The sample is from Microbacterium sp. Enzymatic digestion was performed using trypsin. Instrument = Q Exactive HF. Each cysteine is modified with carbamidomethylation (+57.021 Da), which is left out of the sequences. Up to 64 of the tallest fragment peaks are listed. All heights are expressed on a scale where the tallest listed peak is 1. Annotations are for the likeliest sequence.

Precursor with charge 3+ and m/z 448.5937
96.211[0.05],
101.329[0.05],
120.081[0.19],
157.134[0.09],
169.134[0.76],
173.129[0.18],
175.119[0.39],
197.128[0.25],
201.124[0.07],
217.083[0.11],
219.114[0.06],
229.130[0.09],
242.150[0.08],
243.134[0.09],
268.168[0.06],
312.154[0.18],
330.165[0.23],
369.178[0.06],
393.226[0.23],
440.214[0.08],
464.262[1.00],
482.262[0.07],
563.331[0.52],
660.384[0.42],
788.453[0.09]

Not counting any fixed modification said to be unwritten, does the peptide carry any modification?
No, none.

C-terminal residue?
That is arginine (R).

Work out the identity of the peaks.
120.081 = imm(F); 169.134 = internal-PV-CO; 173.129 = a2+; 175.119 = y1+; 197.128 = internal-PV; 201.124 = b2+; 217.083 = internal-SE; 219.114 = internal-AF; 229.130 = y2-NH3+; 242.150 = internal-LGA; 243.134 = internal-EL; 268.168 = internal-APV; 312.154 = b3-H2O+; 330.165 = b3+; 393.226 = y3+; 464.262 = y4+; 563.331 = y5+; 660.384 = y6+

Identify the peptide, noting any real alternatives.
LSELLGAPVAFAR
Est. probability: 0.99
Other candidates: none

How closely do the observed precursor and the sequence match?
Calculation gives m/z 448.5942, hence an error of -1.2 ppm.

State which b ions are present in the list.
b2 and b3.